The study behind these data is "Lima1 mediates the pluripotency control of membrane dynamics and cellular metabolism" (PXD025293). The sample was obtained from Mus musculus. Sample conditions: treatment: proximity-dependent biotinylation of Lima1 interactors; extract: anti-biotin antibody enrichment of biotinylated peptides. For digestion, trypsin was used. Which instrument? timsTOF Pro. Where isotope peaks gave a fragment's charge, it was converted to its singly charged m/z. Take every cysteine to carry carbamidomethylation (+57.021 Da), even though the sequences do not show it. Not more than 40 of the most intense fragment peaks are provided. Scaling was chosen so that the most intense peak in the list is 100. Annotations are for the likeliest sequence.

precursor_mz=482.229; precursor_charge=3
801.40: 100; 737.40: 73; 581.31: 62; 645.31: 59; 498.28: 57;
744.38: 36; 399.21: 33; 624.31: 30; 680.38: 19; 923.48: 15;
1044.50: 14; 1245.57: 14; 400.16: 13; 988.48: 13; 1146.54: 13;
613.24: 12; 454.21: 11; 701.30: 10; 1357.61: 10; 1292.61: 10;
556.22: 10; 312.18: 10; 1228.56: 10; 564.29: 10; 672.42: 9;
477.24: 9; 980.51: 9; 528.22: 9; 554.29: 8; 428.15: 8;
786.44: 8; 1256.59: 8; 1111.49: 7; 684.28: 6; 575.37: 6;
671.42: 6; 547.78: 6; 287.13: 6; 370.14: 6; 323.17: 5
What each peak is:
- y2, 312.18
- y3, 399.21
- y4, 498.28
- y5, 645.31
- y6, 744.38
- y7, 801.40
- y9, 1044.50
- y11, 1245.57
- b3, 287.13
- b7, 701.30
- y5-CH4SO, 581.31
- y6-CH4SO, 680.38
- y7-CH4SO, 737.40
- y8-CH4SO, 923.48
- y9-CH4SO, 980.51
- y11-NH3, 1228.56
Candidates:
* AQSNGWGVM[Oxidation]VSHR 99%
Modifications: oxidation on M9
Chemical formula: C60H93N21O19S
Monoisotopic mass: 1443.6677 Da
Matched intensity: 69%
Observed mass: 1443.665 Da
Specificity: one end was not made by the enzyme
Residues the ladder does not order: A1-Q2, G5-W6, H12-R13